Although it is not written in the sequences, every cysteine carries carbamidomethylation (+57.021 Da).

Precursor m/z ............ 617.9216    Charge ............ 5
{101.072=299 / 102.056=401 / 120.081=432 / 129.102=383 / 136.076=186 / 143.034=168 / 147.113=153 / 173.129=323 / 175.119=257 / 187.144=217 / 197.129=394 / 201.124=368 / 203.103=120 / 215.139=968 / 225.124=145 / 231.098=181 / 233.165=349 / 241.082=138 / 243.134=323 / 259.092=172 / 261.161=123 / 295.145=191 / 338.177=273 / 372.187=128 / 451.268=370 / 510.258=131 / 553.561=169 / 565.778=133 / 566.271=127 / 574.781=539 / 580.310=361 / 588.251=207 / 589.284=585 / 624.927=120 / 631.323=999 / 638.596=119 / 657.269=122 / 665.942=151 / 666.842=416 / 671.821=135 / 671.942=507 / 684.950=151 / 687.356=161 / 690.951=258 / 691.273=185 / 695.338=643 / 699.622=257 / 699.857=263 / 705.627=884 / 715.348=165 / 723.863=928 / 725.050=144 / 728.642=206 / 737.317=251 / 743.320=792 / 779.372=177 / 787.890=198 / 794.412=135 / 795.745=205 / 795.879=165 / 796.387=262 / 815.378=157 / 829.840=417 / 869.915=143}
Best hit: VTEEEINVLKQDLQNALEESERNKEK (probable, 90%)
PTMs: none | Molecular formula: C129H217N37O50 | Calculated monoisotopic mass: 3084.5575 Da | Mass error: +4.6 ppm | Bonds covered: 12 of 25 | Protein: Ankycorbin (RAI14, Q9P0K7) | Protein's organism: Homo sapiens | Order not shown by the fragments: V1-T2, V8-D12, E19-E25
Matched peaks:
631.32: y10²⁺
723.86: y12²⁺
574.78: y9²⁺
666.84: y11²⁺
102.06: imm(E)
129.10: y1-H2O
201.12: b2
173.13: a2
101.07: imm(Q)
699.86: b12²⁺
588.25: b5
795.75: y20³⁺
787.89: y13²⁺
779.37: y13-NH3²⁺
715.35: y12-NH3²⁺
815.38: b7
147.11: y1
565.78: y9-H2O²⁺
510.26: y8²⁺
372.19: KQD internal
566.27: y9-NH3²⁺

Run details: Organism(s): Homo sapiens. The sample: strain: HUVEC; material: endothelial cell lysate immunoprecipitate; treatment: untreated; time: 0 min; method: nanoLC-MS/MS Q Exactive, label-free DDA. Enzymatic digestion was performed using trypsin. The technique used to fragment the peptides was HCD.